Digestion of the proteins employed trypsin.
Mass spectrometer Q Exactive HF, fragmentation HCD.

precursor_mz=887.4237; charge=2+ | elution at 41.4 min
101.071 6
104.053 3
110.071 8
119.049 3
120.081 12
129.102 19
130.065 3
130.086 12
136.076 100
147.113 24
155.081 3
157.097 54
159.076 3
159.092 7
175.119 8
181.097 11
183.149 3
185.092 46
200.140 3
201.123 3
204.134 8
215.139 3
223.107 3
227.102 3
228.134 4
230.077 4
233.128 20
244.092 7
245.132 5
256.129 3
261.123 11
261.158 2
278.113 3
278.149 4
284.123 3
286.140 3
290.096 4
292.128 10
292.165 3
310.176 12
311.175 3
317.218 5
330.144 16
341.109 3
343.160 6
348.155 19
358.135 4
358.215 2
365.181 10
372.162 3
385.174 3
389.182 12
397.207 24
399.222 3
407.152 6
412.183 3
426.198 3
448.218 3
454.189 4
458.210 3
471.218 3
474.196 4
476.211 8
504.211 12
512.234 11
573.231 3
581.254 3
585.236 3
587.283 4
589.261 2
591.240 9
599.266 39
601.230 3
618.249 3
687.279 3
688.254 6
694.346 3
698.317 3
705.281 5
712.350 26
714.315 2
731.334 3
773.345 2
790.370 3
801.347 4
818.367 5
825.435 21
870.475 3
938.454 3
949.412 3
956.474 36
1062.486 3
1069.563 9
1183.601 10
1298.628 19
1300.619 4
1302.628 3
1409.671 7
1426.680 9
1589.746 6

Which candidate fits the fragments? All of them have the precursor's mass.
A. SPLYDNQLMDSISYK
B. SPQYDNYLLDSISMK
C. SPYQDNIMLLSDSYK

The peptide is SPYQDNIMLLSDSYK (C). Matching the b and y ions to the spectrum gives 9 for A, 13 for B and 21 for C.

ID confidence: 99%
Explained peaks: 147.11 (y(1)); 310.18 (y(2)); 397.21 (y(3)); 512.23 (y(4)); 599.27 (y(5)); 712.35 (y(6)); 825.44 (y(7)); 956.47 (y(8)); 1069.56 (y(9)); 1183.60 (y(10)); 1298.63 (y(11)); 1426.68 (y(12)); 1589.75 (y(13)); 185.09 (b(2)); 348.16 (b(3)); 476.21 (b(4)); 591.24 (b(5)); 705.28 (b(6)); 818.37 (b(7)); 949.41 (b(8)); 1062.49 (b(9)); 129.10 (y(1)-H2O); 130.09 (y(1)-NH3); 292.17 (y(2)-H2O); 581.25 (y(5)-H2O); 694.35 (y(6)-H2O); 1409.67 (y(12)-NH3); 330.14 (b(3)-H2O); 573.23 (b(5)-H2O); 688.25 (b(6)-NH3); 801.35 (b(7)-NH3); 157.10 (a(2)); 448.22 (a(4)); 790.37 (a(7)); 200.14 (int(NI-CO)); 201.12 (int(LS)); 228.13 (int(NI)); 230.08 (int(DN)); 233.13 (int(PY-CO)); 244.09 (int(QD)); 245.13 (int(IM)); 261.12 (int(PY)); 290.10 (int(SDS)); 292.13 (int(YQ)); 343.16 (int(DNI)); 358.14 (int(QDN)); 358.22 (int(IML)); 389.18 (int(PYQ)); 407.15 (int(YQD)); 471.22 (int(QDNI)); 504.21 (int(PYQD)); 618.25 (int(PYQDN)); 731.33 (int(PYQDNI)); 101.07 (Q immonium); 104.05 (M immonium); 136.08 (Y immonium)